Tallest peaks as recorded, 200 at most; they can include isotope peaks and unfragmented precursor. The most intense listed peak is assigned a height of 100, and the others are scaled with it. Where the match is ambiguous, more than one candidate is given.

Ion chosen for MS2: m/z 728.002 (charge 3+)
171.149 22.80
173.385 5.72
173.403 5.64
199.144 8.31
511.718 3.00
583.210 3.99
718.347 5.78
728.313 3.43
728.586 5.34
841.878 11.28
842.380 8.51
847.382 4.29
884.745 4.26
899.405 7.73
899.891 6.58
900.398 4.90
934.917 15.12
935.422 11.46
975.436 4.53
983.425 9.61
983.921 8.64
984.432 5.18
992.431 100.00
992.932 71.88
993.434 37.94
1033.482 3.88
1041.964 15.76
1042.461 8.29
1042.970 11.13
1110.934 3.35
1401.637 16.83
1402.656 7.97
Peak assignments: a2 at 171.149, b2 at 199.144, y6 at 718.347, y15^2 at 841.878, y15^2 isotope at 842.380, y7 at 847.382, y16^2 at 899.405, y17^2 at 934.917, y17^2 isotope at 935.422, y8 at 975.436, y18-18^2 at 983.425, y18-18^2 isotope at 983.921, y18-18^2 2nd isotope at 984.432, y18^2 at 992.431, y18^2 isotope at 992.932, y18^2 2nd isotope at 993.434, y19^2 at 1041.964, y19^2 isotope at 1042.461, y19^2 2nd isotope at 1042.970, y12 at 1401.637
Top candidate: VVDADGSHPDLTQEEADLDR
Confidence: 0.90
Close rivals: nothing close
PTMs: none
Chemical formula: C89H140N26O38
Calculated monoisotopic mass: 2180.9822 Da
Intensity explained: 87%
Cleavages seen: 9 of 19
Protein match: Copper-sensing transcriptional repressor CsoR (csoR, A0A0D8FYY4)
Position in protein: 15-34
Measured neutral mass: 2180.984 Da
Order taken from the database: G6-H8, P9-T12, E15-R20

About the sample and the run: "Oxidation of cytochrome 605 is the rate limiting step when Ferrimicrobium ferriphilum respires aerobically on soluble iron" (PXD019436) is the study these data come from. Organism: Ferrimicrobium acidiphilum DSM 19497. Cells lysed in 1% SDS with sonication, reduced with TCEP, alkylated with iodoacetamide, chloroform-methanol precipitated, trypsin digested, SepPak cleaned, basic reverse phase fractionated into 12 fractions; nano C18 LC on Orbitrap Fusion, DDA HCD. Recorded for this sample: run type: fraction series; strain: DSM 19497; material: cells; fraction: basic reverse phase fraction 03. The proteins had been digested by trypsin. Instrument: Orbitrap Fusion; fragmentation: HCD.